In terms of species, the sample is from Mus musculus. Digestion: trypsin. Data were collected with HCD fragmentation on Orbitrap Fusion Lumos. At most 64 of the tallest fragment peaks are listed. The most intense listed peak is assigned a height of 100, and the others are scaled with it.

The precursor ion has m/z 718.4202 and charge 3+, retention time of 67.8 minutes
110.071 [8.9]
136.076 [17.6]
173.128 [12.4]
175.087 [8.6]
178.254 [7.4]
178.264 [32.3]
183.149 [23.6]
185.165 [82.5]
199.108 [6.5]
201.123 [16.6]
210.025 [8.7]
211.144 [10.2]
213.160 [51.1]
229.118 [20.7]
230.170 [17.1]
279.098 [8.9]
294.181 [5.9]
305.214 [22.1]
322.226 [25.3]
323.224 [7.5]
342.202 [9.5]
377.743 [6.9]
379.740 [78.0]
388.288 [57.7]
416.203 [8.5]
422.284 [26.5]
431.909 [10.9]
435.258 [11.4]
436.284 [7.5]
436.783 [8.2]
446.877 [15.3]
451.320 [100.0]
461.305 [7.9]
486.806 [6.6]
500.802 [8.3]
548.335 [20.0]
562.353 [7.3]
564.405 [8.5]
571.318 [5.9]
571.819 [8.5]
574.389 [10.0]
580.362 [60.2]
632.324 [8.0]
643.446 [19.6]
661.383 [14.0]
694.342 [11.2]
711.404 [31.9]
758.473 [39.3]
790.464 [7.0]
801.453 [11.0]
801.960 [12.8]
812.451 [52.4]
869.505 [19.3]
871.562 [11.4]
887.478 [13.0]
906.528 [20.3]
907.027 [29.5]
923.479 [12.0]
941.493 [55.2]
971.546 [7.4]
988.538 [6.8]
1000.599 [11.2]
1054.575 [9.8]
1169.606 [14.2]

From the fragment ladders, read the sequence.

Taking the precursor at m/z 718.4202 with its charge of 3+, we get a neutral mass of 2152.239 Da.

y series (read from the C-terminus; start 19.018, water plus a proton):
y1 451.320: +432.302 = K(+304.21)
y2 580.362: +129.042 = E
y3 711.404: +131.042 = M
y4 812.451: +101.047 = T
y5 941.493: +129.042 = E
y6 1054.575: +113.082 = L/I
y7 1169.606: +115.031 = D
How far from the last y ion to MH+? 983.64 = residues left unassigned

Stepping through the b ions from the N-terminus, beginning from a proton (1.007):
b2 213.160: +212.153 = a gap, perhaps L/I + V
b3 342.202: +129.042 = E

Across the two ladders, b 342.202 to the complement of y 1169.606: 642.45 = residues left unassigned

From these steps alone: {212.153}E{642.45}DLETMEK[+304.2071]. L is written for L/I.

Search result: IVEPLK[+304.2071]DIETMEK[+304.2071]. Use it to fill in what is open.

IV accounts for the 212.153 gap (calc. 212.152).
PLK[+304.2071] accounts for the 642.45 gap (calc. 642.439).
Peptide mass: 2152.231 Da (calculated).

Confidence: 0.99
Explained peaks: y_1 at 451.32, y_2 at 580.36, y_3 at 711.40, y_4 at 812.45, y_5 at 941.49, y_6 at 1054.58, y_7 at 1169.61, y_8²⁺ at 801.45, y_10²⁺ at 906.53, b_2 at 213.16, b_3 at 342.20, y_2-H2O at 562.35, y_5-H2O at 923.48, a_2 at 185.17, internal PLK[+304.2071] at 643.45, internal PLK[+304.2071]D at 758.47, internal K[+304.2071]DIE at 790.46, internal PLK[+304.2071]DI at 871.56, internal PLK[+304.2071]DIE at 1000.60, whole tag at 305.21, y_8²⁺+i at 801.96, y_10²⁺+i at 907.03